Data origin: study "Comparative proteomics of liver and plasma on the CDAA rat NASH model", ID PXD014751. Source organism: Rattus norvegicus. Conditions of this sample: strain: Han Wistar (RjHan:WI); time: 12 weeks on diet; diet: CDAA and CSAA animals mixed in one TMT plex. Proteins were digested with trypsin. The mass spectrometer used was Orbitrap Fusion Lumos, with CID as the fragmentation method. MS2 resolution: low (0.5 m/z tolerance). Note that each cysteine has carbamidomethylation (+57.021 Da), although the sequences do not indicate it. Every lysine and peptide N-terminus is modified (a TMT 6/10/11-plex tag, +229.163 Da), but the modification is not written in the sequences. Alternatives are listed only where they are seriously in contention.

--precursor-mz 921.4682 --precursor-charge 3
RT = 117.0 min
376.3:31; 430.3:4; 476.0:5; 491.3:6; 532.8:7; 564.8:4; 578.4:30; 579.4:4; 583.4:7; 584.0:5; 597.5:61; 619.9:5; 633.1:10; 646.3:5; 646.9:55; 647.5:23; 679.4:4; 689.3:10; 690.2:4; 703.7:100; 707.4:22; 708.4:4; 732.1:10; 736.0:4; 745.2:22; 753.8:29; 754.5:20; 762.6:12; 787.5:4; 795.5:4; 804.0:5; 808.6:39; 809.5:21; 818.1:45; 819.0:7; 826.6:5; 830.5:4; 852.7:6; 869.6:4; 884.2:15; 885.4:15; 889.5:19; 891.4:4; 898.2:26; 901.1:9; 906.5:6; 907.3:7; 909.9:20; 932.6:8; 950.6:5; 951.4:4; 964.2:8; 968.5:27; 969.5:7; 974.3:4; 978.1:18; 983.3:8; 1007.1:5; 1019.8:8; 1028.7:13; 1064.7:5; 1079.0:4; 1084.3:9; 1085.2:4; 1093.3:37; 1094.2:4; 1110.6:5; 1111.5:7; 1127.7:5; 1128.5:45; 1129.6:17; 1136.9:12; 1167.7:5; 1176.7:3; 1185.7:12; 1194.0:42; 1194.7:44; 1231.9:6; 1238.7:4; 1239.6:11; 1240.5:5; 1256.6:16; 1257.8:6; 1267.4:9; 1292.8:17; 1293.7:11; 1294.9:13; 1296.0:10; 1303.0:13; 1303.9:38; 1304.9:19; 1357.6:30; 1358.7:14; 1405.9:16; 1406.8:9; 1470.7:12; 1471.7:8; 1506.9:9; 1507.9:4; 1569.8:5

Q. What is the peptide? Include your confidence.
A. AEKYNEVLTQCCTESDK [firm]

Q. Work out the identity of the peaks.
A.
376.3 y1
430.3 b2
491.3 y2
532.8 b5^2
564.8 y7^2
578.4 y3
579.4 y3+i
597.5 b6^2
646.9 b7^2
679.4 y9^2
689.3 y4-H2O
690.2 y4-H2O+i
703.7 b8^2
707.4 y4
708.4 y4+i
736.0 y10^2
745.2 b9-H2O^2
753.8 b9^2
787.5 b3
808.6 y5
809.5 y5+i
818.1 b10^2
898.2 b11^2 or y13-H2O^2
932.6 b4-H2O
968.5 y6
969.5 y6+i
978.1 b12^2
1019.8 b13-H2O^2
1028.7 b13^2
1064.7 b5
1084.3 b14-H2O^2
1093.3 b14^2
1110.6 y7-H2O
1111.5 y7-NH3
1128.5 y7
1129.6 y7+i
1136.9 b15^2
1176.7 b6-NH3
1194.0 b16^2
1231.9 y16^2
1239.6 y8-NH3
1240.5 y8-NH3+i
1256.6 y8
1257.8 y8+i
1292.8 b7
1293.7 b7+i
1357.6 y9
1358.7 y9+i
1405.9 b8
1406.8 b8+i
1470.7 y10
1471.7 y10+i
1506.9 b9
1507.9 b9+i
1569.8 y11